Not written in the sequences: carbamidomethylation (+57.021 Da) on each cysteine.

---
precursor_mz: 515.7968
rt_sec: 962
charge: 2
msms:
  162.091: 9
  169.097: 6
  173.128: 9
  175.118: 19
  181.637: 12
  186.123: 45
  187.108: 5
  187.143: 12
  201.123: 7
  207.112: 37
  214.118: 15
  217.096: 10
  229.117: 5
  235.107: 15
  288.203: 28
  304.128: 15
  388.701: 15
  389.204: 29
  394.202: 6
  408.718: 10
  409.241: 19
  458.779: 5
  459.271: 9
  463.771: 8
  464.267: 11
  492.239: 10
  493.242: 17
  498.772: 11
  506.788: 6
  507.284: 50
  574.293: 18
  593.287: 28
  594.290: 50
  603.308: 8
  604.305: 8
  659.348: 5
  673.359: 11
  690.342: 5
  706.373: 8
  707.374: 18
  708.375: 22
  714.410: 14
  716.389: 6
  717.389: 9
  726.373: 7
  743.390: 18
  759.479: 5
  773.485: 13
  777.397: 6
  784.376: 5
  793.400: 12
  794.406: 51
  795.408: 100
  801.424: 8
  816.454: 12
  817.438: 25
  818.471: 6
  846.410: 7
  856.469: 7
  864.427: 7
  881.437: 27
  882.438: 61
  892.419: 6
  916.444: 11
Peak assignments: y1 175.118; y2 288.203; prec-H2O^2 506.788; prec-NH3^2 507.284; b7-NH3 726.373; b7 743.390; y6 759.479; b8 856.469
Top hit: AAEKLTEIR
Posterior probability: 85%
Modified residues: none
Formula: C44H79N13O15
Share of listed intensity explained: 13%
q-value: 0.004
Source protein: Putative Xaa-Pro aminopeptidase FRA1 (FRA1, Q07825)
Protein positions: 498-506
Species: Saccharomyces cerevisiae
Neutral mass: 1029.579 Da
Residues the ladder does not order: A1-E3, K4-E7
Probable second peptide in the scan: FSSLTSTER (2+), giving b2 235.107; y4 492.239; y5 593.287; y6 706.373; y7 793.400

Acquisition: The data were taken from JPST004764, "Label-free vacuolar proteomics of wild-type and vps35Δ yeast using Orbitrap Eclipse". The specimen is from Saccharomyces cerevisiae. The digestion used trypsin. Mass spectrometer: Orbitrap Eclipse. Fragmentation method: HCD.